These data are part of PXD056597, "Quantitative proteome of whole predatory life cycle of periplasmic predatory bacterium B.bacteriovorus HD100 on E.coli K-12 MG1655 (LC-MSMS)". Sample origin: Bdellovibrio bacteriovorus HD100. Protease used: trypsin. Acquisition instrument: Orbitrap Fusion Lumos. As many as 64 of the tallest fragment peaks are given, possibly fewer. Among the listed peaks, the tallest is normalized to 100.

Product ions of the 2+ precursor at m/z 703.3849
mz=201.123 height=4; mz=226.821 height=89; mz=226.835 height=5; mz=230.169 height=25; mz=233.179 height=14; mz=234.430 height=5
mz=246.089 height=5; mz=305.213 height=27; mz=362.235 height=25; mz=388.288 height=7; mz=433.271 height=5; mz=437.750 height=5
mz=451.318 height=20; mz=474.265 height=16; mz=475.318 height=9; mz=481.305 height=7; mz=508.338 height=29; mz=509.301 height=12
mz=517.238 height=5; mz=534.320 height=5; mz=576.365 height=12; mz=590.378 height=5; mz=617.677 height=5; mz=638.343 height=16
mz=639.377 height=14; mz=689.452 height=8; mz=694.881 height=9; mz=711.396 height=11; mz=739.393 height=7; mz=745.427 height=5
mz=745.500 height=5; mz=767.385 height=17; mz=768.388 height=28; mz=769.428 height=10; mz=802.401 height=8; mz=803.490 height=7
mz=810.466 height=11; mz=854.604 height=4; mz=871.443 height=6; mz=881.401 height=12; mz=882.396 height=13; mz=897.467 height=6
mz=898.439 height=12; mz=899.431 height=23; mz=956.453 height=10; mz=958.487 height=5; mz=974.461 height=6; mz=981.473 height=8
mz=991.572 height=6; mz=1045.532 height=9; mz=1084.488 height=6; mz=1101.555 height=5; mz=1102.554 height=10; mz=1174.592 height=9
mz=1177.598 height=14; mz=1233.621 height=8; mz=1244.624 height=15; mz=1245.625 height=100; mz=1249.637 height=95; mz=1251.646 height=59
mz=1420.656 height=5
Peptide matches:
* [TMTpro]-GFEEMGK[TMTpro] (prob. 0.99)
Mods: a TMTpro tag on the N-terminus and a TMTpro tag on K7 | Chemical formula: C50[13C]14H102N10[15N]4O18S | Share of listed intensity explained: 19% | Taxon: Bdellovibrio bacteriovorus | Order not shown by the fragments: none
Fragment assignments: 451.32 y1, 508.34 y2, 639.38 y3, 897.47 y5, 362.24 b1, 509.30 b2, 638.34 b3, 767.39 b4, 481.31 a2, 739.39 a4, 305.21 whole tag
Looks chimeric with: [TMTpro]-GITINTSHVEYDTPTR (3+, m/z 703.37): 474.27 y4, 475.32 b2, 576.37 b3, 689.45 b4, 803.49 b5, 881.40 y7, 991.57 b7